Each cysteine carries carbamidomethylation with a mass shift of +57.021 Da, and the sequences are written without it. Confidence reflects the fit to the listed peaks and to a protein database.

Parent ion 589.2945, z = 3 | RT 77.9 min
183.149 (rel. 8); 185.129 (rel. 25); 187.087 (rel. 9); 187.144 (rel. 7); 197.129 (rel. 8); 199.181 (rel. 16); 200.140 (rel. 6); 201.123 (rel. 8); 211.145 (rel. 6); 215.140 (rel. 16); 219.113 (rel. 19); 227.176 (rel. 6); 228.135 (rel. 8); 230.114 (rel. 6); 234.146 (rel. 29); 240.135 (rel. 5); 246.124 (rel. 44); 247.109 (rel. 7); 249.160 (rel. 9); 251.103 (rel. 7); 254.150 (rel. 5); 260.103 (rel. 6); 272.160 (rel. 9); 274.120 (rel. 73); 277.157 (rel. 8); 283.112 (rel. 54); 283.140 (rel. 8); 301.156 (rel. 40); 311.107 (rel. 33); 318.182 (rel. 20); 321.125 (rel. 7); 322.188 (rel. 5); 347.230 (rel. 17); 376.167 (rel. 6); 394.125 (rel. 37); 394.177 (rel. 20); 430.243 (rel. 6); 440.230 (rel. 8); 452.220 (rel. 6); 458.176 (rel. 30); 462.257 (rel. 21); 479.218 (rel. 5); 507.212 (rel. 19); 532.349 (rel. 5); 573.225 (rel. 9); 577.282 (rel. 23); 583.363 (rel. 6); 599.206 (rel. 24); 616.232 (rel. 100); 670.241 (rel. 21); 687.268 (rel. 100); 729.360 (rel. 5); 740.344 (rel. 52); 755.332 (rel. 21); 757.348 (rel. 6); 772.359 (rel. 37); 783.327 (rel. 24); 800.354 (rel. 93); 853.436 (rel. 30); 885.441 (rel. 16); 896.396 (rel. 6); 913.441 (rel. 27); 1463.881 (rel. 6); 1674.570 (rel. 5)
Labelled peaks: int(AL) 185.129 | int(LI-CO) 199.181 | int(LS) 201.123 | int(LI) 227.176 | y2 234.146 | int(IY-CO) 249.160 | b4^2+ 251.103 | int(IY) 277.157 | y3 347.230 | int(YDD) 394.125 | y4 462.257 | int(IYDD) 507.212 | y5 577.282 | b5-NH3 599.206 | b5 616.232 | b6-NH3 670.241 | b6 687.268 | y6 740.344 | a7 772.359 | b7-NH3 783.327 | b7 800.354 | y7 853.436 | a8 885.441 | b8 913.441
Leading candidate: [Carbamyl]-DRGEDALIIYDDLSK, 0.85; or anything else, 0.15
PTMs: carbamylation on the N-terminus | Molecular formula: C75H120N20O29 | Precursor mass error: +4.9 ppm | Bonds covered: 10 of 14 | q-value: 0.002

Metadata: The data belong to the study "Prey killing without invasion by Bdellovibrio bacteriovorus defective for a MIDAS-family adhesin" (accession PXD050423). Experimental condition: organism: Escherichia coli prey with Bdellovibrio bacteriovorus predator; strain: B. bacteriovorus HD100 Δbd0875 on E. coli S17-1; material: empty bdelloplasts enriched by Percoll gradient; genotype: predator deletion of bd0875 (MIDAS adhesin). Peptides were produced with trypsin as the protease. Precursors were fragmented using HCD; instrument: Q Exactive.